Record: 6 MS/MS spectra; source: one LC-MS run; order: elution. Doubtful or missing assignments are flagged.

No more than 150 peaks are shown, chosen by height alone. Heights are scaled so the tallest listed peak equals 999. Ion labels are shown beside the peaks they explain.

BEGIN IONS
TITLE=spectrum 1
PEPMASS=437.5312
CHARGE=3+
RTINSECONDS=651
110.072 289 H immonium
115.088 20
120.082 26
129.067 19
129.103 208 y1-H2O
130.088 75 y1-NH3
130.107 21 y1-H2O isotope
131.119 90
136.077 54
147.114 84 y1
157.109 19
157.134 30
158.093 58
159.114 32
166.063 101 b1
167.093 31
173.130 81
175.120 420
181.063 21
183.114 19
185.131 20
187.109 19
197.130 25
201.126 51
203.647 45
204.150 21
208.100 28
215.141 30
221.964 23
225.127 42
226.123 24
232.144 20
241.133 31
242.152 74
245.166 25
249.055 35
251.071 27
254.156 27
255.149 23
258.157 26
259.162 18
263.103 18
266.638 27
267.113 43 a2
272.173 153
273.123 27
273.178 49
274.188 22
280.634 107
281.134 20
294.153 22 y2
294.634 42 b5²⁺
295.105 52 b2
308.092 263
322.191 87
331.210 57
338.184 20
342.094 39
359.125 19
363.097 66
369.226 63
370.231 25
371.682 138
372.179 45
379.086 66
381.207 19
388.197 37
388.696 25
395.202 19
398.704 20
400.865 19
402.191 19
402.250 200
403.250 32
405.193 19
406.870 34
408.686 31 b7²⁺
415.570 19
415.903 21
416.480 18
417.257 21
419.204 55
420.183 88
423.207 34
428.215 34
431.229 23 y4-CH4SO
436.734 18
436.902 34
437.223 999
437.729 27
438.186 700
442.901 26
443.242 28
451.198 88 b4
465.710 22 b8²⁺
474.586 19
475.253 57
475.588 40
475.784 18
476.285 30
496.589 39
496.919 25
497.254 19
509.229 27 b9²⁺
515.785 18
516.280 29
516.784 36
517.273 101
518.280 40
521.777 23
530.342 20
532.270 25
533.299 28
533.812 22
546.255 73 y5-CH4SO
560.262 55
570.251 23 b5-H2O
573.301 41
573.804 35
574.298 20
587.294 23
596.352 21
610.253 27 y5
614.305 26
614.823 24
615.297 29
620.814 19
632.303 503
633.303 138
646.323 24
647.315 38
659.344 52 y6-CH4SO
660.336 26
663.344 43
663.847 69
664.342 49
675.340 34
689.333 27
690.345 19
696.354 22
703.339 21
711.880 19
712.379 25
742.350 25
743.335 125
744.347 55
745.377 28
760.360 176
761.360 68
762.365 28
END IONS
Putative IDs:
1. (+27.99)-HEVGHIDNSM(+15.99)K (more likely than not)

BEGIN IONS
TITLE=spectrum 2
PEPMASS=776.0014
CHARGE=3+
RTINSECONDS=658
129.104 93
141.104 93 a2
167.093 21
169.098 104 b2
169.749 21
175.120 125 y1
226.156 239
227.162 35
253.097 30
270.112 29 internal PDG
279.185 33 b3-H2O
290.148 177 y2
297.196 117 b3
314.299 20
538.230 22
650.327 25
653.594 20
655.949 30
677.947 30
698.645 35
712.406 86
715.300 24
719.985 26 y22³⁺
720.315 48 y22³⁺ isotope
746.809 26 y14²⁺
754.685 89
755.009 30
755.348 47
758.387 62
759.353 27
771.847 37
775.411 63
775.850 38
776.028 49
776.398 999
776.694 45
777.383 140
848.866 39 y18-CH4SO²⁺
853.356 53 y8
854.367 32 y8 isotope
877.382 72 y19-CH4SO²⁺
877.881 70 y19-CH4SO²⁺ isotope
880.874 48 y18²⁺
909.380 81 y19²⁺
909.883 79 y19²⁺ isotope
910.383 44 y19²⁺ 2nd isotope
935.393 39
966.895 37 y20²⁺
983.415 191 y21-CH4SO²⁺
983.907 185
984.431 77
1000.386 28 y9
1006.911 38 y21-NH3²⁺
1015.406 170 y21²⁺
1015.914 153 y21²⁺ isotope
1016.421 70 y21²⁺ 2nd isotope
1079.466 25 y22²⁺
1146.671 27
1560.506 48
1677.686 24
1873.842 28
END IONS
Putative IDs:
1. APKPDGPGGGPGGSH(+57.02)M(+15.99)GGNYGDDR (less likely)

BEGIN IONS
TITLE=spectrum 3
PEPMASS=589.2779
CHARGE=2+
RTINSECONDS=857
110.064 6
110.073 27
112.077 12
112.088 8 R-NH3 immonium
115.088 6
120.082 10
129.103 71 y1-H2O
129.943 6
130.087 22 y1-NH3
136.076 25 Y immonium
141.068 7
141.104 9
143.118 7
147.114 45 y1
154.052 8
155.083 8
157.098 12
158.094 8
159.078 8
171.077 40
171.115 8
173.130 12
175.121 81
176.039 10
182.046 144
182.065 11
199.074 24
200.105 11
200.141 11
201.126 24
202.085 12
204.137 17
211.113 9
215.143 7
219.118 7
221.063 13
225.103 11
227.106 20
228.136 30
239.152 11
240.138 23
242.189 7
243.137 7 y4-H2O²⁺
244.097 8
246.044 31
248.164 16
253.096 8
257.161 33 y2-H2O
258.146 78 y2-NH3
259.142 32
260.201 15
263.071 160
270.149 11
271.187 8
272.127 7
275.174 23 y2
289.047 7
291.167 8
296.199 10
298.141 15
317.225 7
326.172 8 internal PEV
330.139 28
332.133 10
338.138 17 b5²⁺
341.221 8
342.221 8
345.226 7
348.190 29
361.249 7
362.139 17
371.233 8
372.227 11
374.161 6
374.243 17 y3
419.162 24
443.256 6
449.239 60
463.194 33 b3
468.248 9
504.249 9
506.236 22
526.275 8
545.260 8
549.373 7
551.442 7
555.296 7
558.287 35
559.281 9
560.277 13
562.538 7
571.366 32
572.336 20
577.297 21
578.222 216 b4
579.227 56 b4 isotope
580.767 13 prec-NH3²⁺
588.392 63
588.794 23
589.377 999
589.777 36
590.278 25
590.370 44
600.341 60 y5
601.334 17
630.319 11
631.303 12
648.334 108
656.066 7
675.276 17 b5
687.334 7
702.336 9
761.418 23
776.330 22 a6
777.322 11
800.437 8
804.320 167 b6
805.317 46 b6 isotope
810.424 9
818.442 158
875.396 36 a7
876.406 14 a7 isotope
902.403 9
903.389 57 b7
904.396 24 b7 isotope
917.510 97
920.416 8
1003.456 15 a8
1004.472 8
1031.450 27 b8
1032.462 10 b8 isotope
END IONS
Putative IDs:
1. (+27.99)-RYDDPEVQK (about even)

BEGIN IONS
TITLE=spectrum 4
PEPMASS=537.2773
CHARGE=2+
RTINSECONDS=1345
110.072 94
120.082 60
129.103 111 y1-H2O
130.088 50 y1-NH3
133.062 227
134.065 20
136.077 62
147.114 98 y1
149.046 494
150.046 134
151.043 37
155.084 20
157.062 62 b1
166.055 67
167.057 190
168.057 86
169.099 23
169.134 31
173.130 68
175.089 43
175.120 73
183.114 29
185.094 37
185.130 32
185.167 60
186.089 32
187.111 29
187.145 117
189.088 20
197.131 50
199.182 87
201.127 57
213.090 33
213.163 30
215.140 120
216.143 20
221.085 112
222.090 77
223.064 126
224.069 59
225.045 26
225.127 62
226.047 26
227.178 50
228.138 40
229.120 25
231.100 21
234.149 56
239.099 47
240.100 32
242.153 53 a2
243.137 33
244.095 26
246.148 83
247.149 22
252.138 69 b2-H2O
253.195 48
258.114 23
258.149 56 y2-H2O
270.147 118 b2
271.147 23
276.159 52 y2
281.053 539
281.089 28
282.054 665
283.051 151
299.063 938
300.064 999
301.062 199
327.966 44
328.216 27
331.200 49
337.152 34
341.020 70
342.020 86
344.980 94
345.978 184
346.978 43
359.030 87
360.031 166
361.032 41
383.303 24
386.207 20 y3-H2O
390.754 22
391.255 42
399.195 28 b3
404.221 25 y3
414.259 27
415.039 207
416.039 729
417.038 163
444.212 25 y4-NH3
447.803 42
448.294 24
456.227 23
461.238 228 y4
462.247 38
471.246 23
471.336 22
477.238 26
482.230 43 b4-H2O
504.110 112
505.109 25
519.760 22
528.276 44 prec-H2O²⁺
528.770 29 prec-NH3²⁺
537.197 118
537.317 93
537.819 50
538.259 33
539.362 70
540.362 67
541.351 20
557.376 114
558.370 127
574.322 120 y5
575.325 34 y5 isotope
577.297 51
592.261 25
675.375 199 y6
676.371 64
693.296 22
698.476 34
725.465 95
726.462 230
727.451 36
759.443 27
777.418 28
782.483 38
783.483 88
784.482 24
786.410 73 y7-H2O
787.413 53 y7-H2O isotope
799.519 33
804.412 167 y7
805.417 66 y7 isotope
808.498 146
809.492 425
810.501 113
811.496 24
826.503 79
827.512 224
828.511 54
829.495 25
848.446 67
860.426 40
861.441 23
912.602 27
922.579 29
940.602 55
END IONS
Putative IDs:
1. (+27.99)-QLETLGQEK (about even)

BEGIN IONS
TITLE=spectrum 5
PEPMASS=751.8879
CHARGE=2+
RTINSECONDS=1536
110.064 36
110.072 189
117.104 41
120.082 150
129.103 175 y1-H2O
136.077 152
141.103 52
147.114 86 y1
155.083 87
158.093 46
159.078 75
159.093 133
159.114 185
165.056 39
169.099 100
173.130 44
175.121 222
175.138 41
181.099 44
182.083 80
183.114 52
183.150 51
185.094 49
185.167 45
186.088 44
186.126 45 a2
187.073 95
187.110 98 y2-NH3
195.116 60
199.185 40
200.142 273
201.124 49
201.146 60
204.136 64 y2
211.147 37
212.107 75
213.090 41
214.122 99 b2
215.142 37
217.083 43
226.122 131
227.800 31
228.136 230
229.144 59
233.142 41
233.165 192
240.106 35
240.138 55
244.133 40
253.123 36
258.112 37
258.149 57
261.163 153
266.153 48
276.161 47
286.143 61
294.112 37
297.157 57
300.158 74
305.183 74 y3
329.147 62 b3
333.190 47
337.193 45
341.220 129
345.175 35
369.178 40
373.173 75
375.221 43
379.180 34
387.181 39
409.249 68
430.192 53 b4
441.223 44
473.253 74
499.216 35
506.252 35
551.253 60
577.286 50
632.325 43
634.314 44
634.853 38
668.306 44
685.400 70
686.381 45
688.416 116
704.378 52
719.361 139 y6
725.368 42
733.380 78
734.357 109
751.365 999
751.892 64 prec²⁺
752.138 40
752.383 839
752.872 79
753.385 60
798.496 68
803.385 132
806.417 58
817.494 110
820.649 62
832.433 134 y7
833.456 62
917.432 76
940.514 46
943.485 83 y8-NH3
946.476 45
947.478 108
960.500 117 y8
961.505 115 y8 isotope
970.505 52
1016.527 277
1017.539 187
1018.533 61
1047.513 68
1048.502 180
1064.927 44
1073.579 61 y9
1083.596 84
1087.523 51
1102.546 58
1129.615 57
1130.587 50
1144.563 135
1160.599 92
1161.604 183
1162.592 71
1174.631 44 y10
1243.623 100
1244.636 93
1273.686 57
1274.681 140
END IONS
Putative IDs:
1. VNDTIQIDLE(+57.02)TGK (less likely)
2. VNDTIQID(+57.02)LETGK (less likely)
The peaks do not settle the modification site.

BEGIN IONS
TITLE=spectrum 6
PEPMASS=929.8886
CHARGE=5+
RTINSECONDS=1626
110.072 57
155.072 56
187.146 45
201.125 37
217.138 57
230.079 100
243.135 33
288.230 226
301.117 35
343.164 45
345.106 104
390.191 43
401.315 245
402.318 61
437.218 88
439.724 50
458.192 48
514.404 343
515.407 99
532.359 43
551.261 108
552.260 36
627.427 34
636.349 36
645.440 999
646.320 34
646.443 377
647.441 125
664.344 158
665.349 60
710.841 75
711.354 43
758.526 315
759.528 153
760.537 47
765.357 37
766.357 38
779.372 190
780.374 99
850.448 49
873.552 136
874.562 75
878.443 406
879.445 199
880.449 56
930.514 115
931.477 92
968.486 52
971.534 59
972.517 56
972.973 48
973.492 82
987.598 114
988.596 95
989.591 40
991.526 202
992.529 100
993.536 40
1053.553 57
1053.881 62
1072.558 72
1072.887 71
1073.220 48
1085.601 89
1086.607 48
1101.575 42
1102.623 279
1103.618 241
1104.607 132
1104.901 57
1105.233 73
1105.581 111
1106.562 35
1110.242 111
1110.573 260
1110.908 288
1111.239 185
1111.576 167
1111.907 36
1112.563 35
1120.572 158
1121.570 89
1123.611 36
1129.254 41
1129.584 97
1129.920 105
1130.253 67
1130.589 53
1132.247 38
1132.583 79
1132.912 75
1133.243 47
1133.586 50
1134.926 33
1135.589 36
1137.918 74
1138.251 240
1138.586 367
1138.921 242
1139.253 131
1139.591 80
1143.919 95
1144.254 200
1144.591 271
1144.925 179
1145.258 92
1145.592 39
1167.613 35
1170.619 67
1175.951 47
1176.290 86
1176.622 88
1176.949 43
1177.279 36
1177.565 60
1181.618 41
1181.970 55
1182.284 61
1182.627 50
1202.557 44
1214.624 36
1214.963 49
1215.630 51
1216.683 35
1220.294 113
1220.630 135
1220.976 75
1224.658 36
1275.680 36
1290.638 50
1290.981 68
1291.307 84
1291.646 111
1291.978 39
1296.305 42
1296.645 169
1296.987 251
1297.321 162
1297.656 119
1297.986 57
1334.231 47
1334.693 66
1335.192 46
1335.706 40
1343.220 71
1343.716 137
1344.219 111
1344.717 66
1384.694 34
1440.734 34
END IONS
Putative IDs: no peptide assigned

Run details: Sample origin: Homo sapiens. Anti-Flag immunoprecipitation with protein A/G agarose from LNCaP lysates, SDS-PAGE, Coomassie staining, excision of differential bands, in-gel digestion; LC-MS/MS on Q Exactive HF. Conditions of this sample: strain: LNCaP; material: cells; health: prostate cancer; genotype: overexpression of Flag-VDAC1; treatment: anti-Flag pull-down of VDAC1; extract: anti-Flag immunoprecipitate, gel bands. For digestion, trypsin was used. Fragmentation by HCD; spectra measured on Q Exactive HF.